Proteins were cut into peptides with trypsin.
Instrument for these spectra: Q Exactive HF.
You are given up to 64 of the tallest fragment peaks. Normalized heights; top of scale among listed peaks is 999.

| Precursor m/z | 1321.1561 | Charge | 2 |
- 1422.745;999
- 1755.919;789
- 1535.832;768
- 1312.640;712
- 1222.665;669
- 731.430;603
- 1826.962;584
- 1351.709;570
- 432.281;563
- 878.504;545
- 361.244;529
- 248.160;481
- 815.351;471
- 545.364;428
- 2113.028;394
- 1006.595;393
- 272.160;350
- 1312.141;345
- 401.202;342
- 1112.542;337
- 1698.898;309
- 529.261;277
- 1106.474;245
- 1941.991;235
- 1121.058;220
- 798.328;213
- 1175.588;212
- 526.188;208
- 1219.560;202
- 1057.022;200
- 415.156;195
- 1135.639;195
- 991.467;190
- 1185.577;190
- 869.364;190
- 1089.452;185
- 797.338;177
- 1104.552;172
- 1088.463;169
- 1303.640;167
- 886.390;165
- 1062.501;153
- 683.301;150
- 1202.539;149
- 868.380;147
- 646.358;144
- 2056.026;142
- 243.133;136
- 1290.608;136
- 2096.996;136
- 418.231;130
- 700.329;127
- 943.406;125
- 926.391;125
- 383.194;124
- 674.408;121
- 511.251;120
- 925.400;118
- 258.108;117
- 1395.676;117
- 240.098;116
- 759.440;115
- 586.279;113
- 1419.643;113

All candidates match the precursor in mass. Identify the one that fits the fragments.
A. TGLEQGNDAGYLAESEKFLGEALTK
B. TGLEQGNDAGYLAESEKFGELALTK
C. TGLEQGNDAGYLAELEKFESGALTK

B: TGLEQGNDAGYLAESEKFGELALTK.

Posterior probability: 99%
What each peak is: internal EQ-H2O = 240.098 | internal LE = 243.133 | y2 = 248.160 | internal EQ = 258.108 | b3 = 272.160 | y3 = 361.244 | b4-H2O = 383.194 | b4 = 401.202 | internal QGND = 415.156 | y4 = 432.281 | b5-H2O = 511.251 | b5 = 529.261 | y5 = 545.364 | b6 = 586.279 | y6 = 674.408 | b7-NH3 = 683.301 | b7 = 700.329 | y7 = 731.430 | b8-H2O = 797.338 | b8-NH3 = 798.328 | b8 = 815.351 | b9-H2O = 868.380 | b9-NH3 = 869.364 | y8 = 878.504 | b9 = 886.390 | b10-H2O = 925.400 | b10-NH3 = 926.391 | b10 = 943.406 | y9 = 1006.595 | y20++ = 1057.022 | b11-H2O = 1088.463 | b11-NH3 = 1089.452 | b11 = 1106.474 | y21-NH3++ = 1112.542 | y21++ = 1121.058 | y10 = 1135.639 | y22++ = 1185.577 | b12-NH3 = 1202.539 | b12 = 1219.560 | y11 = 1222.665 | b13 = 1290.608 | precursor-H2O++ = 1312.141 | precursor-NH3++ = 1312.640 | y12 = 1351.709 | b14 = 1419.643 | y13 = 1422.745 | y14 = 1535.832 | y15 = 1698.898 | y16 = 1755.919 | y17 = 1826.962 | y18 = 1941.991 | y19 = 2056.026 | y20 = 2113.028